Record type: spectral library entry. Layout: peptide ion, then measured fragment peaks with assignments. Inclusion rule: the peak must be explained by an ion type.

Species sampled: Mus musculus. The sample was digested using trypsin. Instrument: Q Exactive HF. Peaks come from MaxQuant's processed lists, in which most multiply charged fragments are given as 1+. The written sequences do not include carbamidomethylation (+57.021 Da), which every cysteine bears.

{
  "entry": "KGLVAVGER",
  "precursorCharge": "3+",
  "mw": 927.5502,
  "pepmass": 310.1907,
  "MZ": [112.087, 143.118, 158.093, 159.077, 171.113, 175.119, 181.097, 186.124, 187.072, 270.182, 271.213, 281.197, 282.182, 299.208, 304.162, 341.219, 344.157, 361.184, 370.282, 398.277, 441.319, 443.225, 460.252, 469.314, 531.289],
  "i": [0.035, 0.076, 0.120, 0.049, 0.032, 0.511, 0.048, 0.035, 0.069, 0.046, 0.028, 0.055, 0.029, 0.117, 0.055, 0.028, 0.065, 1.000, 0.089, 0.250, 0.137, 0.027, 0.252, 0.371, 0.075],
  "assignment": ["R-NH3 immonium", "internal GL-CO", "y1-NH3", "internal GE-CO", "internal GL", "y1", "y3++", "b2", "internal GE", "internal GLV", "a3", "b3-H2O", "b3-NH3", "b3", "y2", "internal GLVA", "y3-NH3", "y3", "a4", "b4", "a5", "y4-NH3", "y4", "b5", "y5"]
}
Match confidence: near certain

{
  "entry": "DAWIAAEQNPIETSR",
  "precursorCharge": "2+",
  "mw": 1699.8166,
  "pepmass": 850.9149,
  "MZ": [159.092, 187.072, 262.152, 363.199, 373.151, 486.234, 702.378, 868.387, 1144.562, 1215.597],
  "i": [1.000, 0.092, 0.057, 0.093, 0.449, 0.051, 0.052, 0.053, 0.095, 0.224],
  "assignment": ["W immonium", "b2", "y2", "y3", "b3", "b4", "y6", "b8-NH3", "y10", "y11"]
}
Match confidence: near certain

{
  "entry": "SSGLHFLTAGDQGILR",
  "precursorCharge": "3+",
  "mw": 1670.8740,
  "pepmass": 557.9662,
  "MZ": [101.072, 110.072, 120.081, 147.077, 175.072, 175.120, 288.204, 308.173, 401.288, 458.309, 482.238, 569.342, 586.370, 629.305, 701.396, 742.391, 758.415, 843.440],
  "i": [0.078, 0.097, 0.463, 0.147, 0.074, 1.000, 0.412, 0.052, 0.189, 0.859, 0.084, 0.356, 0.548, 0.333, 0.062, 0.052, 0.500, 0.098],
  "assignment": ["Q immonium", "H immonium", "F immonium", "a2", "b2", "y1", "y2", "internal GLH", "y3", "y4", "b5", "y5-NH3", "y5", "b6", "y6", "b7", "y7", "b8"]
}
Match confidence: near certain